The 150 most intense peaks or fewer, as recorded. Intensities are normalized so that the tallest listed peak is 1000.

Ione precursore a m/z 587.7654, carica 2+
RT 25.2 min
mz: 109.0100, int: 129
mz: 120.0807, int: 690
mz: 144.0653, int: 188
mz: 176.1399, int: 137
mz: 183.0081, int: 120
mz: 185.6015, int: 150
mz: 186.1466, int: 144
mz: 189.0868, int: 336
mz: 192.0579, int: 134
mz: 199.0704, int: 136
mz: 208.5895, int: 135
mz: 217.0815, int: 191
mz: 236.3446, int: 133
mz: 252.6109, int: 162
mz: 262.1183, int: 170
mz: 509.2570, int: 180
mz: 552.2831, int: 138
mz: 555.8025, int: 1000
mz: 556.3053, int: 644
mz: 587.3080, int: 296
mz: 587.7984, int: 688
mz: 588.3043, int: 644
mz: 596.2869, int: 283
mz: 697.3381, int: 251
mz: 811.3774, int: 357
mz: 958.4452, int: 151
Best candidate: DTFNTSSSTSK
Match confidence: 99%
Modifications: none; Explained intensity: 36%; Bonds covered: 5 of 10; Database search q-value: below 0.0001; From protein: Foldase protein PrsA (prsA, A0ABM5LUI5); Protein positions: 274-284; Organism: Bacillus atrophaeus; Measured neutral mass: 1173.516 Da; Residues whose order the peaks leave open: D1-T2, S7-K11
Explained peaks:
120.0807 → imm. F
811.3774 → y8
189.0868 → a2
596.2869 → y6
697.3381 → y7
217.0815 → b2
509.2570 → y5
262.1183 → internal FN
958.4452 → y9
199.0704 → b2-H2O

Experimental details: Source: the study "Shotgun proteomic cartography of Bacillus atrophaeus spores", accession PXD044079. The biological material was derived from Bacillus atrophaeus ATCC 9372. Sample details: strain: ATCC 9372; material: spores; extract: SDS-PAGE single band, trypsin digest. The proteins underwent trypsin digestion. Data acquired on Q Exactive HF.